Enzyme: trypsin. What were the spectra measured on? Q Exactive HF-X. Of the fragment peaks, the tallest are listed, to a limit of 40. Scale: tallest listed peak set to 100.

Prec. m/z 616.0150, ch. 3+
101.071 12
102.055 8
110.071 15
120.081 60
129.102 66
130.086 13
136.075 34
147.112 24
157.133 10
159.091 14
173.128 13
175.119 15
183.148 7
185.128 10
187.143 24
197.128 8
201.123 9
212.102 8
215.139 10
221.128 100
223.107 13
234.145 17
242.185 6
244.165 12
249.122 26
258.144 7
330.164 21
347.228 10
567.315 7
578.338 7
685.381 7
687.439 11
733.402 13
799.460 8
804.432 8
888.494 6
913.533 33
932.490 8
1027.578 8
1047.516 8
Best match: TFTLDIKNPEGIAVISK (prob. 99%)
Molecular formula: C84H140N20O26
Cleavages seen: 8 of 16
Order not shown by the fragments: T1-F2, T3-I6, P9-E10, G11-V14
Ion assignments: y1 = 147.112, y2 = 234.145, y3 = 347.228, y7 = 687.439, y9 = 913.533, y10 = 1027.578, y11++ = 578.338, y15++ = 799.460, b2 = 249.122, y1-H2O = 129.102, y1-NH3 = 130.086, y4-NH3++ = 215.139, a2 = 221.128, internal-IA-CO = 157.133, internal-IS-CO = 173.128, internal-IA = 185.128, internal-IS = 201.123, internal-NP = 212.102, internal-IK = 242.185, internal-TLD = 330.164, internal-PEGIAV = 567.315, immonium E = 102.055, immonium F = 120.081